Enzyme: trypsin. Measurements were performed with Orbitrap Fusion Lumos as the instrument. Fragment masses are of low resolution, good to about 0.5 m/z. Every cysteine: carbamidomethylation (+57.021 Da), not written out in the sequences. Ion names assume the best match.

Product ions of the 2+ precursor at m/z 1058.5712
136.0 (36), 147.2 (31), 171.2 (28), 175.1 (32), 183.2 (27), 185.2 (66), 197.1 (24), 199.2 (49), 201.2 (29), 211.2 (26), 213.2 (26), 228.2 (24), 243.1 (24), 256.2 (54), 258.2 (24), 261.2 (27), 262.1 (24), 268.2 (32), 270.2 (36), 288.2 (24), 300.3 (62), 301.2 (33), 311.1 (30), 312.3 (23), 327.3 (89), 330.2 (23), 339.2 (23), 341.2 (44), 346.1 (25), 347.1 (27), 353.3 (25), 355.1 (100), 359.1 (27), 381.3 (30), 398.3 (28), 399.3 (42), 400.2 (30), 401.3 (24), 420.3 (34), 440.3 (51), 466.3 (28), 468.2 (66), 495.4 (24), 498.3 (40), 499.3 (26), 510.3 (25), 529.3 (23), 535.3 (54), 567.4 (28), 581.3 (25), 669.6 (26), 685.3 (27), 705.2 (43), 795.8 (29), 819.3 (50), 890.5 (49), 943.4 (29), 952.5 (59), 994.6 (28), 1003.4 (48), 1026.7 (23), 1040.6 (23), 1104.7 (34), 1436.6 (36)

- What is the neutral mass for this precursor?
  Using (m/z − 1.00728) × 2, the mass is 2115.128 Da.

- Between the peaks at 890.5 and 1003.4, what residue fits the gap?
  For a gap of 112.9, the match is leucine or isoleucine (L/I), with residue mass 113.1.

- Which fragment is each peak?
  468.2	b5
185.2	a2
952.5	y19++
535.3	y5
819.3	y8
890.5	y9
1003.4	y10
705.2	y7
1436.6	y14
420.3	y4
147.2	y1
943.4	y19-H2O++
567.4	b6
213.2	b2
346.1	y3-NH3
258.2	y2-H2O

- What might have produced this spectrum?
  LVPTGVLGTFQLANAVDGSEK
Chance of being right: 99%
Alternatives: none